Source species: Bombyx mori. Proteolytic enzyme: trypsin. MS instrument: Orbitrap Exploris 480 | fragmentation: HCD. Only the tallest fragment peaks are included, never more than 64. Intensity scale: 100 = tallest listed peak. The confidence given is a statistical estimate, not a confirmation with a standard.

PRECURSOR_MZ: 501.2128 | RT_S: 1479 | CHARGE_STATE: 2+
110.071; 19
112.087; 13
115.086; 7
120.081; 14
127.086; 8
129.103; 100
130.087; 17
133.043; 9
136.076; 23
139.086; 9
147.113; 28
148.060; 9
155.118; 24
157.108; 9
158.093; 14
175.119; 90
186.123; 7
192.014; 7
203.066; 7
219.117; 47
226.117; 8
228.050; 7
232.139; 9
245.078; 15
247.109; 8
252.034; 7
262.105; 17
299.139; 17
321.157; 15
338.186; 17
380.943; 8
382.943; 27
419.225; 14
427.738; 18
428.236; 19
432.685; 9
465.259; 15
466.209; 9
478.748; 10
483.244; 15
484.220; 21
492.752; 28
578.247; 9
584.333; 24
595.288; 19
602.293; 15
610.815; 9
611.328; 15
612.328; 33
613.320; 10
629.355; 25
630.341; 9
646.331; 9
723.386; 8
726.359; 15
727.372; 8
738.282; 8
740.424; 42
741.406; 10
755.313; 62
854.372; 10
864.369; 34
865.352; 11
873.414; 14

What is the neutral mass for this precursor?
1000.411 Da, which is the difference m/z − 1.00728 multiplied by 2.

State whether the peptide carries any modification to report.
Yes: oxidation on M1 and carbamidomethylation on C3.

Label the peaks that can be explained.
175.119  y1
755.313  y5
219.117  a2
136.076  imm Y
595.288  y4
338.186  y2
321.157  y2-NH3
158.093  y1-NH3
112.087  imm R-NH3
854.372  y6
157.108  y1-H2O
133.043  imm C(cam)
578.247  y4-NH3
738.282  y5-NH3
247.109  b2

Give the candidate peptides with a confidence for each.
M[Oxidation]VC[Carbamidomethyl]QEYR
Match confidence: almost certain
Not ruled out: -

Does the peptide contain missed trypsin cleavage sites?
Zero missed sites.